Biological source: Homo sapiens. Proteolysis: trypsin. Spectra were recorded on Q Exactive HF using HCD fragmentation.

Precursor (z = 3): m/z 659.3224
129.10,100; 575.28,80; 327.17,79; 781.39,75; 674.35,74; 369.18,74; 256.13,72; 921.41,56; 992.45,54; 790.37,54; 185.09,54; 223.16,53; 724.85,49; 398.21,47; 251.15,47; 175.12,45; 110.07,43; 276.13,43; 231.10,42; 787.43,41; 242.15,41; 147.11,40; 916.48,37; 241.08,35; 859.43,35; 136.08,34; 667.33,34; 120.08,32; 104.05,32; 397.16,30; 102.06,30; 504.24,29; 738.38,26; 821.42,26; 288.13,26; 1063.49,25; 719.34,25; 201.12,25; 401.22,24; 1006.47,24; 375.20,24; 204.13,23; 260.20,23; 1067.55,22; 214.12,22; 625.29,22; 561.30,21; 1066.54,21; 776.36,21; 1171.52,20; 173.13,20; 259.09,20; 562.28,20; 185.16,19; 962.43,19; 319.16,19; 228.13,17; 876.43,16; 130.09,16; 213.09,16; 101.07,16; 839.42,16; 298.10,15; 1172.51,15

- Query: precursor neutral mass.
  Take the m/z, subtract 1.00728, multiply what remains by 3, and you get 1974.945 Da.

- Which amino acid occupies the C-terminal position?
  Arginine, R.

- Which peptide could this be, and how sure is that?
  EEGVIDSSDKEIVAEAER
Confidence: very strong

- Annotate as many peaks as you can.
  y5	575.28
y14^2	781.39
y6	674.35
y13^2	724.85
y1	175.12
a2	231.10
y7	787.43
y8	916.48
b2-H2O	241.08
y16^2	859.43
y12^2	667.33
a1	102.06
y4	504.24
y3	375.20
b11-H2O	1171.52
b2	259.09
b3-H2O	298.10